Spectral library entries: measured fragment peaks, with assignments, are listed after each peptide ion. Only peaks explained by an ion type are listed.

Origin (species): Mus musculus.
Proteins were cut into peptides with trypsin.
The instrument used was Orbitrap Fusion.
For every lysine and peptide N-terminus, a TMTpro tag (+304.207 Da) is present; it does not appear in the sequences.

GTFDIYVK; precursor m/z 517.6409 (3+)
120.081 10 immonium F
136.076 71 immonium Y
263.103 2 internal-FD
275.699 1 y2++
305.215 6 cleaved tag
362.237 6 b1
435.290 1 a2
445.275 4 b2-H2O
451.321 61 y1
463.285 14 b2
550.390 30 y2
582.358 3 a3
610.354 8 b3
713.453 7 y3
725.381 100 b4
810.469 5 a5
838.465 21 b5
1001.528 2 b6
Conf.: 0.99